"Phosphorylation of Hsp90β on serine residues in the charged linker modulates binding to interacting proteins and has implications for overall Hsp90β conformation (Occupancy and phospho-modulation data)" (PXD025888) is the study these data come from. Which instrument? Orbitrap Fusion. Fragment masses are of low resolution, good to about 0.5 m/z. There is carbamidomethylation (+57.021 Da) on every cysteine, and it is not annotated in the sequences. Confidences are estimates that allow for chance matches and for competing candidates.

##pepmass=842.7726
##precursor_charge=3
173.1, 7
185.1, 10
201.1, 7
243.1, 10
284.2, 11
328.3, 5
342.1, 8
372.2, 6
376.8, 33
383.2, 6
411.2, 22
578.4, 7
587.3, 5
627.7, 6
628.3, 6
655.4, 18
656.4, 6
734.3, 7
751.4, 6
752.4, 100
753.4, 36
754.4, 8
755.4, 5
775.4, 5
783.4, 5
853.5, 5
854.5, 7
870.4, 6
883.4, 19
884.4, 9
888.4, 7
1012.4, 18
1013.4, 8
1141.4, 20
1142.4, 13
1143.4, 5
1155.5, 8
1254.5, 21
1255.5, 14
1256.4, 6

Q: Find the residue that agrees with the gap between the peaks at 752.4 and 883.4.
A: The gap amounts to 131.0; the matching residue is methionine (M) at residue mass 131.0.

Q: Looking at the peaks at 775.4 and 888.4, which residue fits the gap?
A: Difference 113.0, in line with leucine or isoleucine (L/I) (residue mass 113.1).

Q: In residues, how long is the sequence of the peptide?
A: Length: 23 residues.

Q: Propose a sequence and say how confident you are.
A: LSTVASTDILATVLEEMPPFPER[Label:13C(6)15N(4)] (confidence 0.99)

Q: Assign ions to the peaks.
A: 173.1 (a2); 185.1 (y1); 201.1 (b2); 284.2 (b3-H2O); 328.3 (y5^2); 376.8 (y6^2); 383.2 (b4-H2O); 411.2 (y3); 578.4 (b12-H2O^2); 587.3 (b12^2); 655.4 (y5); 656.4 (y5 iso1); 734.3 (y6-H2O); 752.4 (y6); 753.4 (y6 iso1); 775.4 (b8); 870.4 (b9-H2O); 883.4 (y7); 884.4 (y7 iso1); 888.4 (b9); 1012.4 (y8); 1013.4 (y8 iso1); 1141.4 (y9); 1142.4 (y9 iso1); 1155.5 (b12-H2O); 1254.5 (y10); 1255.5 (y10 iso1)

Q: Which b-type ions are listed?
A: b2, b8, b9 and b12.